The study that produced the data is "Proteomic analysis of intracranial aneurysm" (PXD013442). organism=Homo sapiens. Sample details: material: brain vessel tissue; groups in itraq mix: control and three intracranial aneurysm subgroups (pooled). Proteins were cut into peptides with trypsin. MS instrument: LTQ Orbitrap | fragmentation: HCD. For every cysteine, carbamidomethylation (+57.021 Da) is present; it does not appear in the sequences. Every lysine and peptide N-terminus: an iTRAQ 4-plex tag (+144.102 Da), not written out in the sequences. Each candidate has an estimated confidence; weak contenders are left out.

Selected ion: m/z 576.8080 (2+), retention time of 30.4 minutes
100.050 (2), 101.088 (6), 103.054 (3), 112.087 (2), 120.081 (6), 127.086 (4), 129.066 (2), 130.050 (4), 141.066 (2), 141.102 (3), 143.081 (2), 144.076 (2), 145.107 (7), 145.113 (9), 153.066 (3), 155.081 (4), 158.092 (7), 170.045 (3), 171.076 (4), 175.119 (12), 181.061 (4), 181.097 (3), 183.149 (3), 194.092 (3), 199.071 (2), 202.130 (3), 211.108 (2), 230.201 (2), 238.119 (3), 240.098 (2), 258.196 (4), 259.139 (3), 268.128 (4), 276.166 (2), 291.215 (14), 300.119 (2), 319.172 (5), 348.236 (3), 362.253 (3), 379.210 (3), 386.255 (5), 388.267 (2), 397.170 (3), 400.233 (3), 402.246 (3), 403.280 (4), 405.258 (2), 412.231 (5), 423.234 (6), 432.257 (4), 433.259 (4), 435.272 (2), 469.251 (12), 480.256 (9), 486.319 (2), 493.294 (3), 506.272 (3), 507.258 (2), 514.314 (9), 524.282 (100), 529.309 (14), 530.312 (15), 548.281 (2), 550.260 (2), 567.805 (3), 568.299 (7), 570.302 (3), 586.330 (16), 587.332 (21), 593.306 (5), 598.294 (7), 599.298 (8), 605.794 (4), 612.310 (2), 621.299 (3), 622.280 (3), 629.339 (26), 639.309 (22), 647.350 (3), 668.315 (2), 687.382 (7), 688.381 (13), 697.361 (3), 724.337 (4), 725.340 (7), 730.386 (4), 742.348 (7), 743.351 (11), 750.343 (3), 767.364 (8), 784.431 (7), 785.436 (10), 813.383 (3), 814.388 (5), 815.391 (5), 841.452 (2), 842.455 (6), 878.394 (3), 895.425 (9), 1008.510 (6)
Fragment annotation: 175.12 [y1 +R] | 276.17 [y2 +T] | 423.23 [y3 +F] | 524.28 [y4 +T] | 639.31 [y5 +N(deam)] | 767.36 [y6 +Q] | 895.43 [y7 +Q] | 258.20 [b1 +I] | 386.26 [b2 +Q] | 514.31 [b3 +Q] | 629.34 [b4 +N(deam)] | 730.39 [b5 +T] | 158.09 [y1-NH3] | 259.14 [y2-NH3] | 506.27 [y4-H2O] | 507.26 [y4-NH3] | 621.30 [y5-H2O] | 622.28 [y5-NH3] | 750.34 [y6-NH3] | 878.39 [y7-NH3] | 612.31 [b4-NH3] | 230.20 [a1] | 486.32 [a3] | 567.81 [parent-H2O²⁺] | 568.30 [parent-NH3²⁺] | 112.09 [imm R-NH3] | 120.08 [imm F]
Ranked matches:
  IQQN(deam)TFTR	0.99
Mods: deamidation on N4
Chemical formula: C47[13C]3H81N14[15N]O16
Calculated mass: 1151.6057 Da
Error: -3.7 ppm
Explained intensity: 41%
Bonds covered: 7 of 7
Neutral mass: 1151.601 Da
Order taken from the database: none